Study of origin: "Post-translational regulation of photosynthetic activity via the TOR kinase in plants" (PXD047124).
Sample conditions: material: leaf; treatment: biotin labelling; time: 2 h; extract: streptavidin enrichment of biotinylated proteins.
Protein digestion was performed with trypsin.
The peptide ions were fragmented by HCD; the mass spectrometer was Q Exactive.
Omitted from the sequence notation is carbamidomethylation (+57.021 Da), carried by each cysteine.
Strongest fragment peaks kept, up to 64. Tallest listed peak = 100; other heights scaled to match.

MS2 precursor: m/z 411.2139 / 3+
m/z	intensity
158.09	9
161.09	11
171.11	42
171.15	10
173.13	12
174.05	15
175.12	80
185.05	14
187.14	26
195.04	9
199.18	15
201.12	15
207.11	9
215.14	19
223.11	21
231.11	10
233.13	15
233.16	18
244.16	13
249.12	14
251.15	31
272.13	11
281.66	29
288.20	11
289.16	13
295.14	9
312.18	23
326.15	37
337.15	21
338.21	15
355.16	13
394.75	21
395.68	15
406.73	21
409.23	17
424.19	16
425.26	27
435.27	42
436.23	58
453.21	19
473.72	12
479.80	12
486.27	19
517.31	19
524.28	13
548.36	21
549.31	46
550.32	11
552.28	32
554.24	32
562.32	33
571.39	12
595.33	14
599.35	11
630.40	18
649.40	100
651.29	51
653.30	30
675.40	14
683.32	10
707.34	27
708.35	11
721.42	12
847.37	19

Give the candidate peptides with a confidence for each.
IHSDVMLFNR
Conf.: high
Competing matches: none in contention

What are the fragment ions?
175.12 is y1, 289.16 is y2, 436.23 is y3, 549.31 is y4, 251.15 is b2, 453.21 is b4, 552.28 is b5, 683.32 is b6, 158.09 is y1-NH3, 272.13 is y2-NH3, 524.28 is a5

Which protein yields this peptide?
40S ribosomal protein S5-2-like (LOC104221210, A0A1U7VZY4, Nicotiana sylvestris), residues 18 to 27; it is shared, with other genes numbering 2.